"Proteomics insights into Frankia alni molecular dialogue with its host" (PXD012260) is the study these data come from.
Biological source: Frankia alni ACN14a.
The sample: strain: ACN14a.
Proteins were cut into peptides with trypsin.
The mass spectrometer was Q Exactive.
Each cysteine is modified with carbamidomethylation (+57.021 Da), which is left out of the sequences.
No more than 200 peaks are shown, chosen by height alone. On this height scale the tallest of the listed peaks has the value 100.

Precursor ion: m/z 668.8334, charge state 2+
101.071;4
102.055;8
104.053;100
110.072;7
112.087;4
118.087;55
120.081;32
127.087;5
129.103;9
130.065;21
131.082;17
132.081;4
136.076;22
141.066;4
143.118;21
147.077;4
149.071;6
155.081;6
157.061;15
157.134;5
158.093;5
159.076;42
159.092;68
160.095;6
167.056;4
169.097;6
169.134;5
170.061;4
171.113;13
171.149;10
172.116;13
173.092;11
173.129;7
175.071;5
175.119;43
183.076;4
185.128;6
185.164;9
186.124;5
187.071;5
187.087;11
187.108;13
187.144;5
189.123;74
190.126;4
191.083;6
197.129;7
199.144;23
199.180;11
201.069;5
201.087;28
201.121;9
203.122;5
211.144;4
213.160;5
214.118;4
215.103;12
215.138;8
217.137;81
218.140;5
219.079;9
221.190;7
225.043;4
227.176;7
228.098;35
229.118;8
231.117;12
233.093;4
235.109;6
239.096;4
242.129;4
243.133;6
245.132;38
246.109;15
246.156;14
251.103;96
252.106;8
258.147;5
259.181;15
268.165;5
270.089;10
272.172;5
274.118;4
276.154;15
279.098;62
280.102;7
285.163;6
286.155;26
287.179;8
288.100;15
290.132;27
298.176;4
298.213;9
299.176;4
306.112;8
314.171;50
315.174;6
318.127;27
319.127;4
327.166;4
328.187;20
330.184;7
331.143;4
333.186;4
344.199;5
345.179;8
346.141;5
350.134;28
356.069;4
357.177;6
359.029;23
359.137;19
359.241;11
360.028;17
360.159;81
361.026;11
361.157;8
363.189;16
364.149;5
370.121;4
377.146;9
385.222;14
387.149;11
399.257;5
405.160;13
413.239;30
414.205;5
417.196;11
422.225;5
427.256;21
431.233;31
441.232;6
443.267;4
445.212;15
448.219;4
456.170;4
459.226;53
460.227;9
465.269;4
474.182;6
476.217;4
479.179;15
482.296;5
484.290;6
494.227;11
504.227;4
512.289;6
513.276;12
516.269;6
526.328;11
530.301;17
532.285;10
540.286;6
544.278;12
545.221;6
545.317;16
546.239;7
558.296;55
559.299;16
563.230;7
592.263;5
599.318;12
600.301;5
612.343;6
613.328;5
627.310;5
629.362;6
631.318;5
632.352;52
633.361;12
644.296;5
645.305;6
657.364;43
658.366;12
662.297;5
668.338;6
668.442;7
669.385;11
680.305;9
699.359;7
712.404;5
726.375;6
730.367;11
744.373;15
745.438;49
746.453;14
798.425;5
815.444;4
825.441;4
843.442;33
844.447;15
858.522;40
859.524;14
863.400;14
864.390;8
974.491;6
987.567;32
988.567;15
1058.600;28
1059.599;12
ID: MLDVVVWMSSAV
Chance of being right: 0.99
Mods: none
Precursor mass error: -3.3 ppm
From protein: Uncharacterized protein (FRAAL2211, Q0RNM6)
Taxon: Frankia alni
Precursor neutral mass: 1335.652 Da
Peak identities: 104.053 imm(M), 118.087 y1, 159.092 imm(W), 160.095 imm(W) isotope, 171.113 y2-H2O, 189.123 y2, 190.126 y2 isotope, 217.137 a2, 218.140 a2 isotope, 228.098 int SSA-H2O, 245.132 b2, 246.109 int SSA, 258.147 y3-H2O, 276.154 y3, 288.100 int MSS-H2O, 298.213 int VVV, 306.112 int MSS, 314.171 int DVV, 315.174 int DVV isotope, 328.187 int LDV, 345.179 y4-H2O, 360.159 b3, 363.189 y4, 377.146 int MSSA, 385.222 int VVW, 387.149 int WMS-H2O, 405.160 int WMS, 413.239 int DVVV, 417.196 int VWM, 427.256 int LDVV, 431.233 a4, 459.226 b4, 460.227 b4 isotope, 476.217 y5-H2O, 484.290 int VVVW, 494.227 y5, 504.227 int VWMS, 530.301 a5, 540.286 b5-H2O, 558.296 b5, 559.299 b5 isotope, 657.364 b6, 658.366 b6 isotope, 662.297 y6-H2O, 680.305 y6, 815.444 a7, 843.442 b7, 844.447 b7 isotope, 974.491 b8
Looks chimeric with: DYAELLSWLAR, 2+, precursor 668.85. Ions: 175.119 y1, 246.156 y2, 279.098 b2, 350.134 b3, 359.241 y3, 479.179 b4, 545.317 y4, 592.263 b5, 632.352 y5, 745.438 y6, 858.522 y7, 987.567 y8, 1058.600 y9